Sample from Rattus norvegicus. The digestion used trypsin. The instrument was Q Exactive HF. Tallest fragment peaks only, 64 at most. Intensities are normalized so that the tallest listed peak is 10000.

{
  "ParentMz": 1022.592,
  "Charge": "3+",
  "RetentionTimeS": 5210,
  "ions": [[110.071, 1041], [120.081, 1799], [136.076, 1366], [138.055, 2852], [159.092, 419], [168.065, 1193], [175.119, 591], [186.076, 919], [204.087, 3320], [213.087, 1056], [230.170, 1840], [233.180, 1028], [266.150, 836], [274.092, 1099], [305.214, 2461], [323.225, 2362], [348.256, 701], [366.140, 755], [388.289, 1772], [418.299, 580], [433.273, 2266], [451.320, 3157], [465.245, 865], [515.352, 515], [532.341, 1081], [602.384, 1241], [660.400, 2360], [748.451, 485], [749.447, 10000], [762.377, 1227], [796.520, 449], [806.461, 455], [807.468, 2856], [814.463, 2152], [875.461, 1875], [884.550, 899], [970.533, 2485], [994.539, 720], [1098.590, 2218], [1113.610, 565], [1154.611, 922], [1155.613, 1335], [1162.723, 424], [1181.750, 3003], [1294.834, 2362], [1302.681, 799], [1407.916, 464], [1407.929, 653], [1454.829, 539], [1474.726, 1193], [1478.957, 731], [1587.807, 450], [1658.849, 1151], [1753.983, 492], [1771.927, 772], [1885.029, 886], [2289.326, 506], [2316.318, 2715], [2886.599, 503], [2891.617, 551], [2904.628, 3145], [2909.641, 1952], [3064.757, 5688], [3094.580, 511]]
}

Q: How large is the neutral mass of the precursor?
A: It comes to 3064.754 Da, via (m/z − 1.00728) × 3.

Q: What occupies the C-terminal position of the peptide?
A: Lysine (K).

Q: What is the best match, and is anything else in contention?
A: [TMTpro]-QVQFYQGFGDLAILK[TMTpro]PSNK[TMTpro] (99%)

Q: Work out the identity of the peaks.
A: 451.320 is y1; 749.447 is y4; 1181.750 is y5; 1294.834 is y6; 1407.916 is y7; 1478.957 is y8; 796.520 is y9^2+; 433.273 is b1; 532.341 is b2; 660.400 is b3; 807.468 is b4; 970.533 is b5; 1098.590 is b6; 1155.613 is b7; 1302.681 is b8; 1474.726 is b10; 1587.807 is b11; 1658.849 is b12; 1771.927 is b13; 1885.029 is b14; 120.081 is imm. F; 136.076 is imm. Y; 305.214 is tag ion

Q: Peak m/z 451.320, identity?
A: You are looking at y1 at m/z 451.320, which corresponds to the last residue (K), charge 1+.

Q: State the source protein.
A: Unconventional myosin-Ie (Myo1e, Q63356), residues 896 to 914.